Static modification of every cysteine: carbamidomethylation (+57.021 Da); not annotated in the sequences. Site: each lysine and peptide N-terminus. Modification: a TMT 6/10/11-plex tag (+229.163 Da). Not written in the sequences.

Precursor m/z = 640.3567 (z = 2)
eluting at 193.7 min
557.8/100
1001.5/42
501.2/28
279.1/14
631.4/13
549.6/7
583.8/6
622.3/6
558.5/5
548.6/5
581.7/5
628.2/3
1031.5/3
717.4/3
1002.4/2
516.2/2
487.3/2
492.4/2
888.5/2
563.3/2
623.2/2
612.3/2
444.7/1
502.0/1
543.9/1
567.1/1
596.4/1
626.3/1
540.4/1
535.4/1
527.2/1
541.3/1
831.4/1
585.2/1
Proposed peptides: {"VASTENGIIF": "99%"}
Formula: C55[13C]4H95N12[15N]O18
Monoisotopic mass: 1278.7023 Da
Precursor mass error: -2.7 ppm
Cleavages seen: 4 of 9
Protein: Coatomer subunit beta (Copb1, P23514)
Location: 791-800
Protein's organism: Rattus norvegicus
Specificity: one end was not made by the enzyme
Peak assignments: 279.1 (y2), 631.4 (precursor-H2O++), 717.4 (b5), 831.4 (b6), 888.5 (b7), 1001.5 (b8), 1002.4 (b8 M+1)

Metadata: Organism of origin: Rattus norvegicus. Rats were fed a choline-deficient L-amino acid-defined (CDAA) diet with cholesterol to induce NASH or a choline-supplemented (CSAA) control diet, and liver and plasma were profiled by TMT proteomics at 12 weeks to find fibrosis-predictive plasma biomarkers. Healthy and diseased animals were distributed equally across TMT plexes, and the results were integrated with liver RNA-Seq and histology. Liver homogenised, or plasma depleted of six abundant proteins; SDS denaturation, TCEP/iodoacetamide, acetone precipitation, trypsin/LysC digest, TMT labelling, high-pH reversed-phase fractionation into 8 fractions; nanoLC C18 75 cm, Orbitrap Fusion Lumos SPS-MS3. Sample details: strain: Han Wistar (RjHan:WI); time: 12 weeks on diet; diet: CDAA and CSAA animals mixed in one TMT plex. Proteins were cut into peptides with trypsin. The fragmentation method was CID, and the measurements were made on Orbitrap Fusion Lumos. Expect fragment mass errors of up to 0.5 m/z.